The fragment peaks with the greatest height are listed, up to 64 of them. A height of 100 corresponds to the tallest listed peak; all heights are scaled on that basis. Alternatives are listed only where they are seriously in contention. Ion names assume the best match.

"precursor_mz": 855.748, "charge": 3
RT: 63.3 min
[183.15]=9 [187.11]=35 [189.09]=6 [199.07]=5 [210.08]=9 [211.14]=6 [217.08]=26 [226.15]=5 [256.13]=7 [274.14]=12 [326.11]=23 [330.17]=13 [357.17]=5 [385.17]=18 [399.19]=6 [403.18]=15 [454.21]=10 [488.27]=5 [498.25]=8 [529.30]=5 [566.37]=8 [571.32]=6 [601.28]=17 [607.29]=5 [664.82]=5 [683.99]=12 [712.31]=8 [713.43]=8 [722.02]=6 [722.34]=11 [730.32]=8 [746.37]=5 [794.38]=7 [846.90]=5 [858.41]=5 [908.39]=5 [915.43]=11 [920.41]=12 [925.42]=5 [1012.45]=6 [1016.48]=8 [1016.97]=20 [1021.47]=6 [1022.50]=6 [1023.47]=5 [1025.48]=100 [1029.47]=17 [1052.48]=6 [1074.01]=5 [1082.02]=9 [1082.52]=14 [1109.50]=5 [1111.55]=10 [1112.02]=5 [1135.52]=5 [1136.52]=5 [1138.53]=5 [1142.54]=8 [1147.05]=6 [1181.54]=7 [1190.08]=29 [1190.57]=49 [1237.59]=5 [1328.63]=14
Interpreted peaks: 326.11 = y2 +C[Trioxidation]R, 454.21 = y3 +K, 601.28 = y4 +F, 730.32 = y5 +E, 858.41 = y6 +K, 915.43 = y7 +G, 1029.47 = y8 +N, 1328.63 = y10 +WL, 664.82 = y10 2+, 722.34 = y11 2+ +D, 920.41 = y14 2+ +MHQ, 1025.48 = y16 2+ +PI, 1082.02 = y17 2+ +L, 1190.08 = y19 2+ +SE, 187.11 = b2 +SV, 274.14 = b3 +S, 403.18 = b4 +E, 1237.59 = b11, 712.31 = y5-H2O, 1012.45 = y8-NH3, 1016.48 = y16-H2O 2+, 1016.97 = y16-NH3 2+, 1181.54 = y19-NH3 2+, 256.13 = b3-H2O, 385.17 = b4-H2O, 498.25 = b5-H2O, 1111.55 = b19-H2O 2+, 183.15 = LP-CO internal, 189.09 = SE-CO internal, 199.07 = SE-H2O internal, 211.14 = LP internal, 217.08 = SE internal, 330.17 = SEL internal, 1082.52 = y17 2+ M+1
Call: SVSELPIMHQDWLNGKEFKC[Trioxidation]R (probable, 90%)
Molecular formula: C111H173N31O35S2
Explained intensity: 70%
Backbone bonds with an ion: 14 of 20
Residues the ladder does not order: S1-V2, P6-I7, M8-Q10, W12-L13, C20-R21

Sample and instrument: Sample origin: Mus musculus. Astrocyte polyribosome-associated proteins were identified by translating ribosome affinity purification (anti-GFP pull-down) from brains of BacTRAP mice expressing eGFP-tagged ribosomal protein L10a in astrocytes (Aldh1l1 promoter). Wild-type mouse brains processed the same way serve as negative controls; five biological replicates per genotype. The peptides come from proteins digested with trypsin. Data were collected with HCD fragmentation on Q Exactive HF.